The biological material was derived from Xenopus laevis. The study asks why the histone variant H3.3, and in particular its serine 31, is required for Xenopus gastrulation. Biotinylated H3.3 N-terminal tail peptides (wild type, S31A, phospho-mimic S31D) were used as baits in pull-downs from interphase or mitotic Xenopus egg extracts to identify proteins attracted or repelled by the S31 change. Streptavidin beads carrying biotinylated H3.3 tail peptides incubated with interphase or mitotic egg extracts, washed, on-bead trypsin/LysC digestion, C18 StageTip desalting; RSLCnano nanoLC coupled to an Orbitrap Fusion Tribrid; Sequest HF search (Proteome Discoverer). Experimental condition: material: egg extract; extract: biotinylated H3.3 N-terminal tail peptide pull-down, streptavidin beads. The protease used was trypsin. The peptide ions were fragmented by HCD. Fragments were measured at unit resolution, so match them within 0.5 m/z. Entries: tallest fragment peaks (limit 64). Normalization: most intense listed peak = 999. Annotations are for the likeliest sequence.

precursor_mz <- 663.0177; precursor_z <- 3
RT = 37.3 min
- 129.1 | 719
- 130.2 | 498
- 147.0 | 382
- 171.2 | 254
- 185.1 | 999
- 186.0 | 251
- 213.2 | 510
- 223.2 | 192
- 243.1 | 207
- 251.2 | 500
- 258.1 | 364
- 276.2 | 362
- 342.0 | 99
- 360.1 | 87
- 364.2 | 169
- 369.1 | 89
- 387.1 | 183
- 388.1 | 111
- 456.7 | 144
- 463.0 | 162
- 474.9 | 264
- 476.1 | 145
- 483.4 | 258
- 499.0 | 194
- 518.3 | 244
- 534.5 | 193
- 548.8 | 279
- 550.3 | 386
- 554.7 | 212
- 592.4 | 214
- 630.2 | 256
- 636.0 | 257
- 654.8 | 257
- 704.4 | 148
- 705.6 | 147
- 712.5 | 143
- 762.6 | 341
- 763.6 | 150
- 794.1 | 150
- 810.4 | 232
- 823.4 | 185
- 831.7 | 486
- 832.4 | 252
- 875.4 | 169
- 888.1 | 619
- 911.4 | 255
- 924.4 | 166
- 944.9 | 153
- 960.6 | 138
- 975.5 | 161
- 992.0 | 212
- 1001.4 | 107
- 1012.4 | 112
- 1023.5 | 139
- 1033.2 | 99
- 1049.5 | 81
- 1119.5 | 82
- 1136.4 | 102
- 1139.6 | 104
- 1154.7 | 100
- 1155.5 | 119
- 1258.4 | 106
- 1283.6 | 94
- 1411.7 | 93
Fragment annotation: 129.1 -> y1-18, 147.0 -> y1, 185.1 -> a2, 213.2 -> b2, 258.1 -> y2-18, 276.2 -> y2, 474.9 -> b8^2+, 518.3 -> y4, 554.7 -> y13^3+, 592.4 -> y14^3+, 630.2 -> y15^3+, 704.4 -> b6, 762.6 -> y12^2+, 810.4 -> y6, 831.7 -> y13^2+, 888.1 -> y14^2+, 911.4 -> y7, 944.9 -> y15^2+, 1154.7 -> y9, 1283.6 -> y10, 1411.7 -> y11
Peptide: VILHLKEDQTEYLEEK, firm
Modifications: none
Chemical formula: C89H143N21O30
Monoisotopic mass: 1986.0310 Da
Mass error: +0.1 ppm
Order not shown by the fragments: E11-Y12, L13-E14